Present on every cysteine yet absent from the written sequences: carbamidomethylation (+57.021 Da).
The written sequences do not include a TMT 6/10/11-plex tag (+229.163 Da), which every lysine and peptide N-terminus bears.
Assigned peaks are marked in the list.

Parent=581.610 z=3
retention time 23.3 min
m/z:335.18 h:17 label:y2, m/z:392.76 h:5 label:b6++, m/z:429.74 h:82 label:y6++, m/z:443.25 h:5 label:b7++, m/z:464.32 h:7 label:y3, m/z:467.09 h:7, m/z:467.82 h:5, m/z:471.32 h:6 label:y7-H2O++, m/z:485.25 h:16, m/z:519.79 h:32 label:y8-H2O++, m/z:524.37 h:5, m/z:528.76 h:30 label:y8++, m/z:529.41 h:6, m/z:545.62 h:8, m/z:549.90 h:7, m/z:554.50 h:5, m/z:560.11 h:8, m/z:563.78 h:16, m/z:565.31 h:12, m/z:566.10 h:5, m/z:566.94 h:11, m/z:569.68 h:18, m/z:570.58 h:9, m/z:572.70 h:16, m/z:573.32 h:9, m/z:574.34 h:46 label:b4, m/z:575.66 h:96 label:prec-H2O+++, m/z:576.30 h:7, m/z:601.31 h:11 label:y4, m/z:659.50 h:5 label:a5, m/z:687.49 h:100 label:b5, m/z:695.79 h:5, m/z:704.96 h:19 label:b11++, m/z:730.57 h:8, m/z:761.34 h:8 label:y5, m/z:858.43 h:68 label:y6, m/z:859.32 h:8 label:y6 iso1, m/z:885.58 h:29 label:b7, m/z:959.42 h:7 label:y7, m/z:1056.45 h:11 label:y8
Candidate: GASELPTPCHECR (prob. 99%)
Molecular formula: C68[13C]4H116N21[15N]O24S2 | Backbone bonds with an ion: 8 of 12 | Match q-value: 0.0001 | Organism: Homo sapiens | Precursor neutral mass: 1741.808 Da | Order not shown by the fragments: G1-E4, C12-R13

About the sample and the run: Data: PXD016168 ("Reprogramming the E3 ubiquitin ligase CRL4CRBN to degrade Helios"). Biological source: Homo sapiens. Experimental condition: run type: fraction series; strain: Jurkat; material: cells; health: T-cell acute lymphoblastic leukemia cell line; time: 4 hours; tmt channels: vehicle (DMSO) x3, ALV1 1 µM, ALV2 1 µM; fraction: 12. Enzymatic digestion was performed using trypsin. The peptide ions were fragmented by CID; the mass spectrometer was Orbitrap Fusion Lumos. Expect fragment mass errors of up to 0.5 m/z.